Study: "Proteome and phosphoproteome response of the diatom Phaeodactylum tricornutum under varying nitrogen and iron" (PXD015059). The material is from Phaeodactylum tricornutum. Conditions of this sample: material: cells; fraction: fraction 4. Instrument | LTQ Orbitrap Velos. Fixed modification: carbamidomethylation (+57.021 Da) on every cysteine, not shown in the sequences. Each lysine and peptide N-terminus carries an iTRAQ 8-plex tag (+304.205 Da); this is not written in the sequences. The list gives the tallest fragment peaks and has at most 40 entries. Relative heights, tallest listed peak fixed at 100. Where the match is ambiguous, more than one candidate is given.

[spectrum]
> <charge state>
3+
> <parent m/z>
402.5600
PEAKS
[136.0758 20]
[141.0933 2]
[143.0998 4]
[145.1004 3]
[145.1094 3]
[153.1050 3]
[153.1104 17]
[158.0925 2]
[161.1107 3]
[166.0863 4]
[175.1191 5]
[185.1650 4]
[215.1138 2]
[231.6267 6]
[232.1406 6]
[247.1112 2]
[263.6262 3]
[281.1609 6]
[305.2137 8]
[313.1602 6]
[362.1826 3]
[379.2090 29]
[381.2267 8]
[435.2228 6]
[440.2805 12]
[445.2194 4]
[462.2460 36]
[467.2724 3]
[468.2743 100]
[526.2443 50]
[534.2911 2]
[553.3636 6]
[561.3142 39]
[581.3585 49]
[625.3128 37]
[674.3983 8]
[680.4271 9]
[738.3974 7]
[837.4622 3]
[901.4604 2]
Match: YIVM[+15.9949]FGR
Estimated probability: 0.99
Alternatives: none close
Mods: oxidation on M4; Theoretical neutral mass: 1204.6581 Da; Precursor error: +0.0 ppm; Explained intensity: 88%; Cleavages seen: 6 of 6
Fragment assignments: imm(Y) (136.0758), y1-NH3 (158.0925), y1 (175.1191), y2-NH3 (215.1138), y4-CH4SO^2 (231.6267), y2 (232.1406), internal VM[+15.9949] (247.1112), y4^2 (263.6262), y5-CH4SO^2 (281.1609), intact tag (305.2137), y5^2 (313.1602), y3-NH3 (362.1826), y3 (379.2090), parent-CH4SO^3 (381.2267), a1 (440.2805), y4-CH4SO (462.2460), b1 (468.2743), y4 (526.2443), a2 (553.3636), y5-CH4SO (561.3142), b2 (581.3585), y5 (625.3128), y6-CH4SO (674.3983), b3 (680.4271), y6 (738.3974)